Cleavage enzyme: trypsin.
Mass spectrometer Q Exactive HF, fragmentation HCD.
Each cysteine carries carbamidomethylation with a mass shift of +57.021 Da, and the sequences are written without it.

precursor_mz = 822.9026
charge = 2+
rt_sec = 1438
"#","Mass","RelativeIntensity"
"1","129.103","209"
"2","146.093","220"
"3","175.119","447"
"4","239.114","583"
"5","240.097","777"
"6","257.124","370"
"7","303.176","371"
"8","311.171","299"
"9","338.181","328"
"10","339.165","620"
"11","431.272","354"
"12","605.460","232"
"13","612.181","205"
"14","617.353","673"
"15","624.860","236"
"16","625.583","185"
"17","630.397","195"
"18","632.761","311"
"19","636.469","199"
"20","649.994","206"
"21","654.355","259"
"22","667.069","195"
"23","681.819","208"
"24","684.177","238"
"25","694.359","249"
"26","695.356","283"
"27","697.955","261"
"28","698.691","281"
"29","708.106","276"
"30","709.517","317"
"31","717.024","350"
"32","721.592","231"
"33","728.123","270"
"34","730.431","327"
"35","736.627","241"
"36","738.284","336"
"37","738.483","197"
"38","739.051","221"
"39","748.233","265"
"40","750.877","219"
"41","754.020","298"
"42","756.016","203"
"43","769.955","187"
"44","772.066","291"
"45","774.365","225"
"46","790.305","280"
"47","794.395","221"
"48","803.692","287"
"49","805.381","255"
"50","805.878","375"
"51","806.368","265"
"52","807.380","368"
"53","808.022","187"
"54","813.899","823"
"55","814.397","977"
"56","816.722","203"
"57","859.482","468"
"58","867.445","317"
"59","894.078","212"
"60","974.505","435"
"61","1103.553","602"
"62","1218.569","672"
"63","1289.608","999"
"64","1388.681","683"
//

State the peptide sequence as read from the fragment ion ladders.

The uncharged mass of the precursor at m/z 822.9026 (2+) is 1643.791 Da.

y series, read from the C-terminus, starting from water plus a proton (19.018):
y1 175.119: +156.101 = R
y2 303.176: +128.057 = Q
y3 431.272: +128.096 = K
y4 617.353: +186.081 = W
y5 730.431: +113.078 = L/I
y6 859.482: +129.051 = E
y7 974.505: +115.023 = D
y8 1103.553: +129.048 = E
y9 1218.569: +115.016 = D
y10 1289.608: +71.039 = A
y11 1388.681: +99.073 = V
End of the y ladder to MH+: 256.12 = possibly Q + Q

What the steps support is <256.12>VADEDELWKQR; they leave the rest open. Read L as L or I.

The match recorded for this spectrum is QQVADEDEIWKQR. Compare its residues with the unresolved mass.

256.12 Da is QQ, whose residues add up to 256.117.
Calculated mass 1643.790 Da; observed 1643.791 Da.

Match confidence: secure
Peak annotations:
  175.119 y1+
  239.114 b2-H2O+
  240.097 b2-NH3+
  257.124 b2+
  303.176 y2+
  338.181 b3-H2O+
  339.165 b3-NH3+
  431.272 y3+
  617.353 y4+
  730.431 y5+
  813.899 p-H2O++
  814.397 p-NH3++
  859.482 y6+
  974.505 y7+
  1103.553 y8+
  1218.569 y9+
  1289.608 y10+
  1388.681 y11+